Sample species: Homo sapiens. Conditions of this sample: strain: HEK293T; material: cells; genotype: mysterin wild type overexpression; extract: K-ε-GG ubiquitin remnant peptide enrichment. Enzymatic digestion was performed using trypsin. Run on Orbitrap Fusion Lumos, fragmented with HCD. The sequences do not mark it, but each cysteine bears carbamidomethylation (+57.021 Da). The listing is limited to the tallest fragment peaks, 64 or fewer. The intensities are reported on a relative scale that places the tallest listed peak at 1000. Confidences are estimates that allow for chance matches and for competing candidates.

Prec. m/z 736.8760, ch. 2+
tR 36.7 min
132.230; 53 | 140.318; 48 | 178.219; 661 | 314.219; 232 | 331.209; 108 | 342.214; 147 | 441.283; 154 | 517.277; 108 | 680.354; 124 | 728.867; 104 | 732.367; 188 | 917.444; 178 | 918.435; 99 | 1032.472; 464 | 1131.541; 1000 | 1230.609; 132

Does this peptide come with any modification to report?
Yep: a diglycine remnant of ubiquitin on K1.

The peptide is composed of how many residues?
A total of 13 residues.

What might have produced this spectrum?
K[GG]VVDNASQGEGVR
Estimated confidence: 0.99

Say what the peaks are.
a2 314.219
y3 331.209
b2 342.214
b3 441.283
y5 517.277
y7 732.367
y9 917.444
y10 1032.472
y11 1131.541
y12 1230.609

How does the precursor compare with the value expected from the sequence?
Theoretical m/z 736.8762; mass error -0.3 ppm.

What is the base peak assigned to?
That peak, m/z 1131.541, is y11: the last 11 residues (VDNASQGEGVR), charge 1+.